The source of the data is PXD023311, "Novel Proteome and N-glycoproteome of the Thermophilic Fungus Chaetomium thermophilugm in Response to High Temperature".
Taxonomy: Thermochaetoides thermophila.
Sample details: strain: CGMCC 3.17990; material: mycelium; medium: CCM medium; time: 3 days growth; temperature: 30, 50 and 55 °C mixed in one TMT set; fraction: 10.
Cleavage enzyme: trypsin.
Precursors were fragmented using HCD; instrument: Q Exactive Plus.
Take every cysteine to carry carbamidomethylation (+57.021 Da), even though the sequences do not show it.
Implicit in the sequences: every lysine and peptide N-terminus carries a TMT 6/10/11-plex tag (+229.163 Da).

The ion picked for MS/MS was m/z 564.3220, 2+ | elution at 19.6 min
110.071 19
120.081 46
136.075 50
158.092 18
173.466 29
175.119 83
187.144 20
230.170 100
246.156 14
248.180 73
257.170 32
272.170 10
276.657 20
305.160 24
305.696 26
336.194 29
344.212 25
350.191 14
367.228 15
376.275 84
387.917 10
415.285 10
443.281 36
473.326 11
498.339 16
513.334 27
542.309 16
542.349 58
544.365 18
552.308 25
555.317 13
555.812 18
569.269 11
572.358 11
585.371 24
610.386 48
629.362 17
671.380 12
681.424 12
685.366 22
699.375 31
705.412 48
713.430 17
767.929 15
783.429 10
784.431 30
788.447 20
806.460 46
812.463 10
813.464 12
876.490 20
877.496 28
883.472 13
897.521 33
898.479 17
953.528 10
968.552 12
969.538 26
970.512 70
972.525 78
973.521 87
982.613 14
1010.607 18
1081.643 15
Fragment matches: 175.12 is y_1 +R; 685.37 is y_5; 784.43 is y_6 +V; 344.21 is b_1 +N; 443.28 is b_2 +V; 542.35 is b_3 +V; 705.41 is b_4 +Y; 806.46 is b_5 +T; 953.53 is b_6 +F; 158.09 is y_1-NH3; 305.16 is y_2-NH3; 569.27 is y_4-NH3; 788.45 is b_5-H2O; 415.29 is a_2; 555.32 is p-H2O^2+; 555.81 is p-NH3^2+; 120.08 is immonium F; 136.08 is immonium Y; 230.17 is tag ion
Interpretation: NVVYTFR (99%)
Molecular formula: C50[13C]4H83N12[15N]O13
Calculated monoisotopic mass: 1126.6338 Da
Precursor mass error: -3.8 ppm
Matched intensity: 37%
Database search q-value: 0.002
From protein: Translationally-controlled tumor protein homolog (CTHT_0070020, G0SHH3)
Protein's organism: Chaetomium thermophilum
Observed mass: 1126.629 Da
Specificity: one end was not made by the enzyme
Order not shown by the fragments: none